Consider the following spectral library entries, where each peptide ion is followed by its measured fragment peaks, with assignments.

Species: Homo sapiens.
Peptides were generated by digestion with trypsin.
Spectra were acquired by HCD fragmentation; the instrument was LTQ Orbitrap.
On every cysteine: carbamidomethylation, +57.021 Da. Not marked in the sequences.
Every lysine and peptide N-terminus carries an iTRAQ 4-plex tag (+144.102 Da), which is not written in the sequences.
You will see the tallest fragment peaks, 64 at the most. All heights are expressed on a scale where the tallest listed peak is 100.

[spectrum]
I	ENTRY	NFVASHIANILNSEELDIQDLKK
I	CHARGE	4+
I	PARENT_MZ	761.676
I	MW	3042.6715
m/z,Relative intensity,Annotation
101.087,12,
103.054,35,
110.071,91,imm(H)
119.049,9,
120.081,63,imm(F)
130.065,19,
132.081,20,
136.076,28,
141.102,10,
145.109,38,intact tag
155.117,7,
159.091,10,
163.119,18,
167.081,8,
167.093,16,
175.119,12,
179.093,8,
197.103,7,
197.128,7,
212.103,8,
246.193,11,
259.152,16,b1
280.177,7,
291.215,100,y1
338.750,15,y3++
351.723,8,
362.254,12,
386.713,16,
387.218,19,
388.270,15,
391.707,12,b6-H2O++
392.262,34,
400.712,32,b6++
402.248,15,
404.299,16,
406.220,19,b2
428.274,7,
430.243,7,
445.290,10,
457.255,14,b7++
457.755,16,b7++ 13C
477.294,15,a3
492.774,7,b8++
493.275,11,
505.288,38,b3
505.346,15,
516.836,10,y6++
517.309,8,
549.793,14,b9++
550.294,23,
563.411,19,y2
576.325,28,b4
606.337,8,b10++
606.395,11,
606.841,11,b10++ 13C
607.326,20,
631.392,8,
645.347,56,b5-H2O
663.359,20,b5
676.494,20,y3
701.370,8,
782.411,9,b6-H2O
800.419,9,b6
803.954,8,
Probability: 0.99

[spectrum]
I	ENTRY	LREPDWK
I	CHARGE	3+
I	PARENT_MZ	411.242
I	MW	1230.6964
m/z,Relative intensity,Annotation
101.088,18,
103.054,11,
110.071,13,
120.081,13,
130.065,19,
132.081,18,
136.076,9,
145.107,25,
145.113,36,
158.092,13,
159.092,8,imm(W)
167.093,14,
175.119,28,
207.653,11,b2++
228.186,8,
230.202,9,a1
238.155,8,
246.196,9,
258.176,10,
258.195,11,b1
258.692,9,
272.174,9,b3++
280.213,10,
291.217,100,y1
292.699,20,
301.201,14,
316.205,46,
320.701,11,b4++
342.222,8,
357.220,10,
378.214,32,b5++
378.248,36,
380.235,30,
386.254,30,
388.233,7,
388.270,32,
389.251,35,
397.272,16,b2-NH3
398.252,19,
402.228,25,
404.300,34,
414.250,17,
448.768,12,
451.266,8,
458.753,63,
460.271,14,y2-NH3
477.298,76,y2
491.332,16,
496.324,8,
498.321,8,
500.283,9,
517.383,12,
518.294,17,
526.314,24,b3-NH3
544.809,12,
545.861,9,
561.318,8,
604.417,10,
611.315,14,
618.340,30,
641.362,24,
680.448,12,
759.469,8,
772.394,10,
Probability: 0.99

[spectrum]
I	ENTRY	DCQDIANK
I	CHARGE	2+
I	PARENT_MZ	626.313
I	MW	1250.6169
m/z,Relative intensity,Annotation
101.088,14,
145.108,19,intact tag
145.113,9,
162.139,5,
188.151,26,
228.183,4,
245.176,4,
246.193,7,
260.136,26,b1
273.171,10,
291.215,83,y1
371.204,3,
374.255,23,
388.230,22,y2-NH3
392.172,8,a2
401.227,12,
405.257,43,y2
418.253,4,
420.166,14,b2
437.193,15,
438.252,8,
445.292,15,
457.216,10,
458.283,4,y3-H2O
459.267,5,y3-NH3
476.294,86,y3
501.294,5,
509.289,7,
512.260,3,
520.230,9,a3
529.287,21,
546.339,21,
548.225,26,b3
566.235,11,
572.351,7,y4-NH3
585.349,3,
585.842,29,
589.378,100,y4
594.355,95,
603.807,5,
610.336,11,
617.301,6,
617.796,17,p-NH3++
617.848,5,
642.371,14,
646.227,3,b4-NH3
658.400,6,
659.424,12,
663.252,85,b4
687.381,5,y5-NH3
704.405,33,y5
723.422,6,
725.407,4,
770.455,3,
776.335,12,b5
787.482,3,
815.444,3,y6-NH3
832.459,3,y6
847.373,3,b6
915.537,3,
962.402,3,
1026.574,3,
1043.596,4,
1107.519,3,
Probability: 0.99

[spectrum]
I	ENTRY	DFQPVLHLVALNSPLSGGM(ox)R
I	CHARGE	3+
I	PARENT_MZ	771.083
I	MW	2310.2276
m/z,Relative intensity,Annotation
101.088,12,
103.054,28,
110.071,100,imm(H)
120.081,57,imm(F)
125.071,5,
129.066,5,
130.065,17,
132.081,17,
136.076,22,
138.066,5,
141.065,5,
141.102,6,
145.108,17,intact tag
159.091,5,
163.119,13,
167.082,12,
167.093,16,
169.133,11,internal PV-CO
173.532,8,
175.118,10,y1
178.134,12,
181.060,5,
183.149,5,
188.154,6,
197.128,6,internal PV
212.103,7,
223.155,12,internal LH-CO
238.118,5,
251.150,17,internal LH
260.138,12,b1
291.215,61,
332.208,11,
348.237,8,
351.722,9,
362.253,9,
372.198,7,y4-CH4SO
388.267,11,
392.263,8,
402.246,8,
404.299,10,
407.207,7,b2
422.257,12,
424.234,13,
459.231,10,y5-CH4SO
477.268,12,
491.268,50,b7++
507.271,9,a3
523.230,7,y5
533.811,5,
535.265,76,b3
547.810,19,b8++
597.343,12,b9++
632.318,11,b4
632.865,16,b10++
640.344,5,
662.327,6,
669.367,27,y7-CH4SO
703.393,7,a5
731.386,60,b5
733.369,14,y7
756.400,7,y8-CH4SO
816.473,10,a6
844.470,63,b6
870.442,8,y9-CH4SO
Probability: 0.99